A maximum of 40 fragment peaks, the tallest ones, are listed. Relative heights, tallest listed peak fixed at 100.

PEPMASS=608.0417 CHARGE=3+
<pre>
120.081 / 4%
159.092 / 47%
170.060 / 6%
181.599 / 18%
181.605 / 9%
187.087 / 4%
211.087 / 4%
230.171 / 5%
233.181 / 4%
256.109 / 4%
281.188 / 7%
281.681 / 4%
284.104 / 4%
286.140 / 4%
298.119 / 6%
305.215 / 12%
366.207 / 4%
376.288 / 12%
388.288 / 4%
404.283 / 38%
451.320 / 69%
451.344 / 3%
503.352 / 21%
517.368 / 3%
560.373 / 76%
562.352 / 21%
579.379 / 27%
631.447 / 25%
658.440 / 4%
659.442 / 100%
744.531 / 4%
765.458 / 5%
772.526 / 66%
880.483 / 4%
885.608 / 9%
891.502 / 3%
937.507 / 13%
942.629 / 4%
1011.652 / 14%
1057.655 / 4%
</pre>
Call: (tmtpro)-VVGVLLGS(fo)WQK(tmtpro) - fairly high, 90%
Formula: C73[13C]14H142N16[15N]4O21
Protein match: 26S proteasome non-ATPase regulatory subunit 7 (Psmd7, P26516)
Species: Mus musculus
Order taken from the database: none
Fragment matches:
<pre>
120.081 / 4% "?"
159.092 / 47% "immonium W"
170.060 / 6% "?"
181.599 / 18% "?"
181.605 / 9% "?"
187.087 / 4% "?"
211.087 / 4% "?"
230.171 / 5% "?"
233.181 / 4% "?"
256.109 / 4% "?"
281.188 / 7% "?"
281.681 / 4% "y(2)-NH3++"
284.104 / 4% "?"
286.140 / 4% "int(LGS(fo))"
298.119 / 6% "?"
305.215 / 12% "whole tag"
366.207 / 4% "?"
376.288 / 12% "a(1)"
388.288 / 4% "?"
404.283 / 38% "b(1)"
451.320 / 69% "y(1)"
451.344 / 3% "?"
503.352 / 21% "b(2)"
517.368 / 3% "?"
560.373 / 76% "b(3)"
562.352 / 21% "y(2)-NH3"
579.379 / 27% "y(2)"
631.447 / 25% "a(4)"
658.440 / 4% "?"
659.442 / 100% "b(4)"
744.531 / 4% "a(5)"
765.458 / 5% "y(3)"
772.526 / 66% "b(5)"
880.483 / 4% "y(4)"
885.608 / 9% "b(6)"
891.502 / 3% "?"
937.507 / 13% "y(5)"
942.629 / 4% "b(7)"
1011.652 / 14% "?"
1057.655 / 4% "b(8)"
</pre>

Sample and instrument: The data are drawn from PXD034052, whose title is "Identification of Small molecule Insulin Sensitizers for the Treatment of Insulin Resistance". The biological material was derived from Mus musculus. Conditions of this sample: multiplex: pooled TMTpro-16plex channels of mixed experimental conditions. Digestion was done with trypsin. Run on Orbitrap Eclipse, fragmented with HCD.